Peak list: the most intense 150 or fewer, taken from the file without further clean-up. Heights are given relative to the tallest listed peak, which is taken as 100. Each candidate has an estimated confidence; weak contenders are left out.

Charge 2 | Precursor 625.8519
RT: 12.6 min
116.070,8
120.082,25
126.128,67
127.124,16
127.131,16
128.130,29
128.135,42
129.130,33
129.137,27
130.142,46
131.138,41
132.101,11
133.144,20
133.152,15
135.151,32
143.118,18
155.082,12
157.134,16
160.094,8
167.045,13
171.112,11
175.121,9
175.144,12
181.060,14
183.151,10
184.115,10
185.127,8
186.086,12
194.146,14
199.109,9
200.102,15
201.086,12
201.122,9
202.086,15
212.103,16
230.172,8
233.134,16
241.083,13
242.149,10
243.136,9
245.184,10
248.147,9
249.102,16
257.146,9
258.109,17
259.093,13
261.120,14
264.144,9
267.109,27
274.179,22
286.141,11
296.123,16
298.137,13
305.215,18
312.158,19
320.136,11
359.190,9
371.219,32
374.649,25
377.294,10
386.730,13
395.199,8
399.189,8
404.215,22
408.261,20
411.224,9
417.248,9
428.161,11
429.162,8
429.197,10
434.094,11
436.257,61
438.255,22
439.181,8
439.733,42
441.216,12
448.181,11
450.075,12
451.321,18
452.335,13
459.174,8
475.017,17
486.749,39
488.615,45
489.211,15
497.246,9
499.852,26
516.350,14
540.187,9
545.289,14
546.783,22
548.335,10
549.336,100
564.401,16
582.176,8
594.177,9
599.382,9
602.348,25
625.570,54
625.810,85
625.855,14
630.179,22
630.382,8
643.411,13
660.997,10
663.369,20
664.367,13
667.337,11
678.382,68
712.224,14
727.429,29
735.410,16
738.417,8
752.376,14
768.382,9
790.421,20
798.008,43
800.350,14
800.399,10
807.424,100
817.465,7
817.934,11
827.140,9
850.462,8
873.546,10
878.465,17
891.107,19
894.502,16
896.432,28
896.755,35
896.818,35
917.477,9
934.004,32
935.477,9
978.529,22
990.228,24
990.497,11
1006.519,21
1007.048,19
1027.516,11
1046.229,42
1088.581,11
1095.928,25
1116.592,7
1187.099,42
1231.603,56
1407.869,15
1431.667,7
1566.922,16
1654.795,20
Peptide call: (tmtpro)-MIEEAGAII
Confidence in the match: 0.99
PTMs: a TMTpro tag on the N-terminus
Elemental formula: C49[13C]7H96N10[15N]2O17S
Monoisotopic mass: 1249.6913 Da
Cleavages seen: 7 of 8
Source protein: Cytosolic acyl coenzyme A thioester hydrolase (ACOT7, O00154)
Protein's organism: Homo sapiens
Neutral mass: 1249.689 Da
Peptide ends: one end was not made by the enzyme
Explained peaks: 126.128 (tag reporter), 127.124 (tag reporter), 127.131 (tag reporter), 128.130 (tag reporter), 128.135 (tag reporter), 129.130 (tag reporter), 129.137 (tag reporter), 130.142 (tag reporter), 131.138 (tag reporter), 133.144 (tag reporter), 133.152 (tag reporter), 135.151 (tag reporter), 245.184 (y2), 305.215 (intact tag), 408.261 (a1), 436.257 (b1), 549.336 (b2), 625.855 (parent(2+)), 678.382 (b3), 807.424 (b4), 850.462 (a5), 878.465 (b5), 917.477 (b6-H2O), 935.477 (b6), 978.529 (a7), 1006.519 (b7)

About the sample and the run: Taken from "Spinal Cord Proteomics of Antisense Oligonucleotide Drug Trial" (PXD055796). The sample was obtained from Homo sapiens. Sample conditions: run type: fraction series; material: spinal cord tissue; extract: high-pH reversed-phase peptide fraction; fraction: 60. The proteins underwent trypsin digestion. The instrument was Orbitrap Astral, and the fragmentation method was HCD.